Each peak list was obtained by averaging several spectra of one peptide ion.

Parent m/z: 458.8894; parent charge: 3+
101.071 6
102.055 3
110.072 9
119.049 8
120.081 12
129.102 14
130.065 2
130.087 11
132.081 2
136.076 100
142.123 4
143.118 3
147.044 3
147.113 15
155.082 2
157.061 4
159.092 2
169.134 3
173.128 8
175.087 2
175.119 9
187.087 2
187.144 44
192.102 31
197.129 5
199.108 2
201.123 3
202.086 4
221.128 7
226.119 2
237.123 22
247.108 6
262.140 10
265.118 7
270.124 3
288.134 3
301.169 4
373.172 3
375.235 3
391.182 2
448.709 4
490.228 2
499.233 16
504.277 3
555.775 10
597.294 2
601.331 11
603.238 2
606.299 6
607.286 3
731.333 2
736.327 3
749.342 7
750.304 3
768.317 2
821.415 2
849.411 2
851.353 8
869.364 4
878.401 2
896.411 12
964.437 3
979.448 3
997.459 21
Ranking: {"YTITFSRDEDK": 0.99}
Calculated mass: 1373.6463 Da | Cleavages seen: 8 of 10 | Protein: Glucans biosynthesis protein G (mdoG, P33136) | Protein positions: 383-393 | Organism: Escherichia coli
Peak annotations:
Imm-E	102.06
Imm-F	120.08
y1-H2O	129.10
y1-NH3	130.09
Imm-Y	136.08
y1	147.11
y3-H2O^2	187.09
a2	237.12
b2-H2O	247.11
y2	262.14
b2	265.12
y3-H2O	373.17
y3	391.18
y7^2	448.71
y8-H2O^2	490.23
y8^2	499.23
y9^2	555.78
y10-H2O^2	597.29
y10^2	606.30
y6-H2O	731.33
y6	749.34
y7-H2O	878.40
y7	896.41
y8-H2O	979.45
y8	997.46

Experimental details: Source organism: Escherichia coli. The peptide ions were fragmented by HCD.